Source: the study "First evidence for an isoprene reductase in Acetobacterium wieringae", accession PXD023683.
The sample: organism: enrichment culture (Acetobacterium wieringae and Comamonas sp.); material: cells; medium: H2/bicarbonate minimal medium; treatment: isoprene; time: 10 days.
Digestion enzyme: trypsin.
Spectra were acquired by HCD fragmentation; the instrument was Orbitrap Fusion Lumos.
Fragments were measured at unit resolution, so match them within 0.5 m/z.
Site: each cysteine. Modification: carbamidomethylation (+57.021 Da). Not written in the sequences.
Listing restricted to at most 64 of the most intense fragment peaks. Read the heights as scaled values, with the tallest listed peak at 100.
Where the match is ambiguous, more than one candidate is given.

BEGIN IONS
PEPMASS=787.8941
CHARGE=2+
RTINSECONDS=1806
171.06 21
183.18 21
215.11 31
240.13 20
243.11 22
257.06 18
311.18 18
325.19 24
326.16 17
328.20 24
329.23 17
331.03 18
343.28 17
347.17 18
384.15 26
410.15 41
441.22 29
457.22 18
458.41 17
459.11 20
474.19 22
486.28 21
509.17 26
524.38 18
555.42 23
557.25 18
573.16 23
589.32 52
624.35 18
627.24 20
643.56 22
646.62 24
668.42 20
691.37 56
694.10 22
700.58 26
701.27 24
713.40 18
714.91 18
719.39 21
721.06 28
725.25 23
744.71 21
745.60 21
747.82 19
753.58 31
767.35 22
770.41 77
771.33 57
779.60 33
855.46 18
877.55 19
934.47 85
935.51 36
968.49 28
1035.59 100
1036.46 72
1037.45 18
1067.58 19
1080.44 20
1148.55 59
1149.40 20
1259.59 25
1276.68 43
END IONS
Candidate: VAQQLTGWTNEEAK, probability 0.99
PTMs: none
Molecular formula: C68H107N19O24
Calculated mass: 1573.7736 Da
Error: +0.0 ppm
Backbone bonds with an ion: 8 of 13
Interpreted peaks:
y3	347.17
y6	691.37
y7	877.55
y8	934.47
y9	1035.59
y10	1148.55
y11	1276.68
b2	171.06
y11-NH3	1259.59
b4-NH3	410.15
b6-NH3	624.35
b9-NH3	968.49
y8 isotope	935.51
y9 isotope	1036.46
y10 isotope	1149.40